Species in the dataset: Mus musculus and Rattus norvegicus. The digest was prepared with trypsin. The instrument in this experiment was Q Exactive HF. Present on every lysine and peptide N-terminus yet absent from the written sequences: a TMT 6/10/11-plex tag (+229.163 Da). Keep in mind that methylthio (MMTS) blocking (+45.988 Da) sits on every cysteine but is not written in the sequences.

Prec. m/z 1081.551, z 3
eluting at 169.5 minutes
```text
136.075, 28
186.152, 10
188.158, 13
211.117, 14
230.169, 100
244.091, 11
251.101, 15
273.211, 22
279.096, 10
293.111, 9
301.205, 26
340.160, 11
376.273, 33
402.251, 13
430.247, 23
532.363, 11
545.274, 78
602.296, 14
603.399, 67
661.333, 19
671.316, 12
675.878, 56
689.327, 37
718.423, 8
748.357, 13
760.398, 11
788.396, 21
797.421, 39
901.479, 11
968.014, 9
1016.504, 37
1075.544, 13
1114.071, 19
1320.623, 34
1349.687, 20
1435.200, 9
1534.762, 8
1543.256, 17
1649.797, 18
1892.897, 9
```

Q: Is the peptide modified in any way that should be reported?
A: The answer is no.

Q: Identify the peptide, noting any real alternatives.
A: AEDGSVIDYELIDQDARELYDAGVK (prob. 99%)

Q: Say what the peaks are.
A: 376.273 = y1, 532.363 = y3, 603.399 = y4, 718.423 = y5, 675.878 = y10^2+, 797.421 = y12^2+, 968.014 = y15^2+, 1114.071 = y17^2+, 1349.687 = y22^2+, 301.205 = b1, 430.247 = b2, 545.274 = b3, 602.296 = b4, 689.327 = b5, 788.396 = b6, 901.479 = b7, 1016.504 = b8, 1534.762 = b12, 1649.797 = b13, 1892.897 = b15, 1320.623 = b21^2+, 671.316 = b5-18, 273.211 = a1, 402.251 = a2, 661.333 = a5, 760.398 = a6, 1075.544 = prec-18^3+, 244.091 = int DQ, 251.101 = int DY-28, 279.096 = int DY, 293.111 = int YE, 136.075 = Y immonium, 230.169 = cleaved tag

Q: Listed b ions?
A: b1, b2, b3, b4, b5, b6, b7, b8, b12, b13, b15 and b21.

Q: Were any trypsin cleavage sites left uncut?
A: The chain stayed uncut after R17, which makes 1.

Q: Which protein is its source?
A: Annexin A2 (Anxa2, P07356, Mus musculus), residues 180 to 204 (not unique: other genes encoding it, 1).